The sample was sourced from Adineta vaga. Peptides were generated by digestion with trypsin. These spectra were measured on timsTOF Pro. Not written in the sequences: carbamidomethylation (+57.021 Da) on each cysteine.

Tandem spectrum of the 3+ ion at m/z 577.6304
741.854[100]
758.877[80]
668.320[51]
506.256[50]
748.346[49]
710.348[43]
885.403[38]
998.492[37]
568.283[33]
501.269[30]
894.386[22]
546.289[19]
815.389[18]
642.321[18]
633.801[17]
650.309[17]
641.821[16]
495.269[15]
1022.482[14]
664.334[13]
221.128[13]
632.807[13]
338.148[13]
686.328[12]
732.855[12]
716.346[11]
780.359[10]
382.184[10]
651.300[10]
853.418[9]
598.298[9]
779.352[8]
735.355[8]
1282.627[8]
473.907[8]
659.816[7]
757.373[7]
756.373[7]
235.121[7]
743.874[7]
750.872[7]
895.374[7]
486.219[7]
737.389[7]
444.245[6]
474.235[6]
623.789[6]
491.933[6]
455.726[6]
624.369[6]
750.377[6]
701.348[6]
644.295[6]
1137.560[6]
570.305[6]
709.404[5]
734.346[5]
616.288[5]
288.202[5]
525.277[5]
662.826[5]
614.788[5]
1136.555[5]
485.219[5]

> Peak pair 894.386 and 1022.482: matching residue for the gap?
The gap equals 128.096 and corresponds to lysine (K), which has a residue mass of 128.095.

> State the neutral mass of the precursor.
The calculation (m/z − 1.00728) × 3 returns 1729.869 Da.

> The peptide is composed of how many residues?
Residue count: 15.

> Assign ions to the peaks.
758.877 = y13^2; 506.256 = y13^3; 710.348 = y12^2; 568.283 = y10^2; 501.269 = y5; 894.386 = y8; 642.321 = y11^2+i; 641.821 = y11^2; 495.269 = int LPHF; 1022.482 = y9; 664.334 = y6; 632.807 = y11-18^2; 779.352 = y7; 1282.627 = y11; 757.373 = b13^2; 444.245 = y4; 701.348 = y12-18^2; 709.404 = b6; 525.277 = b9-18^2

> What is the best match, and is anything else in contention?
TLPHFIKDDYGPEAK - high
Probable co-eluting peptide: TFFAEHLHSDEEIR/3 at m/z 577.61, with 288.202 = y2; 546.289 = y4; 748.346 = y6; 885.403 = y7; 998.492 = y8